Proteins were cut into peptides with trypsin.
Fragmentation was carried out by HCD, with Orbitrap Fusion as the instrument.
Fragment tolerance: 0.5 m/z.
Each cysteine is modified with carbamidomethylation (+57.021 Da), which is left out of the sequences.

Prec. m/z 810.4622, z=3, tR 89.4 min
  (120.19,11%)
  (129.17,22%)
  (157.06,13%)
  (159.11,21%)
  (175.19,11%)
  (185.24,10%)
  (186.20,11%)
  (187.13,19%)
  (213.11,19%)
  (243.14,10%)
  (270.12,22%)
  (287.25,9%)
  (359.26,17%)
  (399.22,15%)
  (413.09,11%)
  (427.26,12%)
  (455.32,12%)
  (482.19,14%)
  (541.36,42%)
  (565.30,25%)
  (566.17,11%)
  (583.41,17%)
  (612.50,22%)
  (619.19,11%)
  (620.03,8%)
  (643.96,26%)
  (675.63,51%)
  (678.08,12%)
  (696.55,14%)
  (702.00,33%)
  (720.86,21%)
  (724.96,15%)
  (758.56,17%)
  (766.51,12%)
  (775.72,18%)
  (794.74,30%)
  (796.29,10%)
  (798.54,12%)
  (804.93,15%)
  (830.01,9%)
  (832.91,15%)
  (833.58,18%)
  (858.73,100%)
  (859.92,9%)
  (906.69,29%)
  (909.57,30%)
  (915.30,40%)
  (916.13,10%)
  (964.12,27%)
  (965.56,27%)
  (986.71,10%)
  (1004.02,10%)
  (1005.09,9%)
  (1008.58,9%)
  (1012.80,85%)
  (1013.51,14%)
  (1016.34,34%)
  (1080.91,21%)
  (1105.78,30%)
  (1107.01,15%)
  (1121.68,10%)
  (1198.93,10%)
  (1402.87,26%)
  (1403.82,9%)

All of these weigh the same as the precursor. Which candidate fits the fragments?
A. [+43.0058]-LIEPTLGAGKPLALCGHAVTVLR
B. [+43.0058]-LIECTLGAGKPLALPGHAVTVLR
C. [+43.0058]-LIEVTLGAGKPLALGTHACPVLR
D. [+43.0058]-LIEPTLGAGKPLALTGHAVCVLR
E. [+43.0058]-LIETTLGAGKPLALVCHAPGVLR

Option: E; peptide: [+43.0058]-LIETTLGAGKPLALVCHAPGVLR. Matched b and y ion counts: 8 for A, 7 for B, 11 for C, 10 for D and 20 for E.

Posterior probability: 85%
Explained peaks: 129.17: a1, 157.06: b1 or y1-H2O, 175.19: y1, 270.12: b2 or y2-H2O, 399.22: b3, 427.26: y4-NH3, 455.32: y8(2+), 541.36: y5, 583.41: b5-H2O, 612.50: y6, 678.08: y20(3+), 696.55: b6-H2O, 702.00: y13(2+), 794.74: y15(2+), 830.01: y16(2+), 858.73: y17(2+), 909.57: y8, 915.30: y18(2+), 965.56: y19(2+), 1008.58: y9, 1016.34: y20(2+), 1080.91: y21(2+), 1121.68: y10, 1402.87: y13, 1403.82: y13 M+1